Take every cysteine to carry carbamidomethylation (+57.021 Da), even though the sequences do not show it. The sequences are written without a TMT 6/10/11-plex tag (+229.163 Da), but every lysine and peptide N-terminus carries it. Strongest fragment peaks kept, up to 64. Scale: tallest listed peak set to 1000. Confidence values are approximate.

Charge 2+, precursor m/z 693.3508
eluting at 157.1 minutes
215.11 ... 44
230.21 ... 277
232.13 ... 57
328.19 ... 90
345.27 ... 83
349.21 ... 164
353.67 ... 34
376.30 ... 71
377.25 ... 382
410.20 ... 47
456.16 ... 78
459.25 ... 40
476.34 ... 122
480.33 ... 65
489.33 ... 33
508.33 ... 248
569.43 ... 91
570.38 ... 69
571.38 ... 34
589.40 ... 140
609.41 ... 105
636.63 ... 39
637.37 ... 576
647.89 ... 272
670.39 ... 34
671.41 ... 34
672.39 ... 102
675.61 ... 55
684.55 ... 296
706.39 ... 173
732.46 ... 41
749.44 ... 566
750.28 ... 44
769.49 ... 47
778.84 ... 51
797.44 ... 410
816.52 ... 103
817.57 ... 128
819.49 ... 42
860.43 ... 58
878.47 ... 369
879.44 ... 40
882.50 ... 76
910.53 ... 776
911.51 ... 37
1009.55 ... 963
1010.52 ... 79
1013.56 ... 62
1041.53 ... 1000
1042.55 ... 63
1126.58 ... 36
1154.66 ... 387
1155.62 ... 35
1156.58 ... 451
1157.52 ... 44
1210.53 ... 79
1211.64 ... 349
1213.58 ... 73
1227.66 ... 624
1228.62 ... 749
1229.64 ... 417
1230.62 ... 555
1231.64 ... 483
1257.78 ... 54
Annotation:
232.13	y2
345.27	y3
476.34	y4
589.40	y5
749.44	y6
878.47	y7
1009.55	y8
377.25	b1
508.33	b2
637.37	b3
797.44	b4
910.53	b5
1041.53	b6
1154.66	b7
1211.64	b8
215.11	y2-NH3
328.19	y3-NH3
459.25	y4-NH3
732.46	y6-NH3
860.43	y7-H2O
349.21	a1
480.33	a2
609.41	a3
769.49	a4
882.50	a5
1013.56	a6
1126.58	a7
684.55	precursor-H2O 2+
750.28	y6 iso1
879.44	y7 iso1
911.51	b5 iso1
1010.52	y8 iso1
1042.55	b6 iso1
1155.62	b7 iso1
Ranked matches:
#1 FMECLMIGR 99%
Modifications: only the fixed ones
Elemental formula: C57[13C]4H101N14[15N]O15S3
Calculated mass: 1384.6868 Da
Mass error: +0.2 ppm
Matched intensity: 60%
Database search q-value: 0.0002
Protein: Integrator complex subunit 3 (INTS3, Q68E01)
Species: Homo sapiens

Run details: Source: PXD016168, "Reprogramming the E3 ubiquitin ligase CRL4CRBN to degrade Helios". Origin (species): Homo sapiens. Sample details: run type: fraction series; strain: Jurkat; material: cells; health: T-cell acute lymphoblastic leukemia cell line; time: 4 hours; tmt channels: vehicle (DMSO) x3, ALV1 1 µM, ALV2 1 µM; fraction: 24. Protease: trypsin. Spectra were acquired by CID fragmentation; the instrument was Orbitrap Fusion Lumos. The fragment scans are low resolution (about ±0.5 m/z).